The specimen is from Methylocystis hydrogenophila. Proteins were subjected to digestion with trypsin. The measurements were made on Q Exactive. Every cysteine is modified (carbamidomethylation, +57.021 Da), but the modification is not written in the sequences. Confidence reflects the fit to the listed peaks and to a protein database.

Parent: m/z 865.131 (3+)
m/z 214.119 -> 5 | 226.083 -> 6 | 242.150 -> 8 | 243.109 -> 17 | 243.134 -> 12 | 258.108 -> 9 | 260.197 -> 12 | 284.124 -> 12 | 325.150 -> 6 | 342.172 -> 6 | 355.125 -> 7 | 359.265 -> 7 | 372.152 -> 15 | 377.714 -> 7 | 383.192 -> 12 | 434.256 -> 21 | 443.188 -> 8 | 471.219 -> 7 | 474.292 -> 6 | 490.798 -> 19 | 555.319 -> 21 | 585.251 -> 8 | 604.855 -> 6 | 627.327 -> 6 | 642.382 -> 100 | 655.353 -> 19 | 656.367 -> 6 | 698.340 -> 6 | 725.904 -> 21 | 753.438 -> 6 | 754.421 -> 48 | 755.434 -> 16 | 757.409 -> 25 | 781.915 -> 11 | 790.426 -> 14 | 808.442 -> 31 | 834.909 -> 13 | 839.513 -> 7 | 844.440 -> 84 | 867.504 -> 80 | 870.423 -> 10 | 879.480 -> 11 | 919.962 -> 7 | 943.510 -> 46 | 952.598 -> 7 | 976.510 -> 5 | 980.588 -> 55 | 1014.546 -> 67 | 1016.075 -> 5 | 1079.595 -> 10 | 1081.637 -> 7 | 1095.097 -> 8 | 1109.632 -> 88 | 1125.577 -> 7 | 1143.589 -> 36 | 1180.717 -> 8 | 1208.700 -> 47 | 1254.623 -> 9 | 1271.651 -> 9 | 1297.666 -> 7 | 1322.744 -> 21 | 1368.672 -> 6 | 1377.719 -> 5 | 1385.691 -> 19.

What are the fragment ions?
214.119 is int VN; 242.150 is int LQ; 243.109 is int NQ; 243.134 is int LE; 258.108 is int QE; 260.197 is y2; 284.124 is int DPA; 359.265 is y3; 372.152 is int NQE; 377.714 is b7^2; 383.192 is int PADV; 434.256 is b8^2; 443.188 is int NQEA; 471.219 is int EVNQ; 474.292 is y4; 490.798 is b9^2; 555.319 is b10^2; 604.855 is b11^2; 627.327 is y12-H2O^2; 642.382 is y6; 655.353 is b6; 725.904 is b13^2; 754.421 is b7; 757.409 is y7; 781.915 is b14-NH3^2; 790.426 is b14^2; 839.513 is a8; 844.440 is y8; 867.504 is b8; 943.510 is y9; 952.598 is a9; 976.510 is b18^2; 980.588 is b9; 1014.546 is y10; 1081.637 is a10; 1109.632 is b10; 1125.577 is y11-H2O; 1143.589 is y11; 1208.700 is b11; 1254.623 is y12-NH3; 1271.651 is y12; 1322.744 is b12; 1368.672 is y13-NH3; 1385.691 is y13

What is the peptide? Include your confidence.
RLQAGEVLLEVNQEAVSDPADVLK
Confidence in the match: 0.99
Not ruled out: none in contention

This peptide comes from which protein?
Probable periplasmic serine endoprotease DegP-like (F7D13_16160, A0ABX6EM27, Methylocystis rosea), residues 441 to 464; the same sequence is also encoded elsewhere (other genes: 1).

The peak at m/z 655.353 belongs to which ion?
Identity of m/z 655.353: b6 - the first 6 residues (RLQAGE), charge 1+.

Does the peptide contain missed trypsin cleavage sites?
missed=1; after R1.

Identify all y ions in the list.
y2, y3, y4, y6, y7, y8, y9, y10, y11, y12 and y13.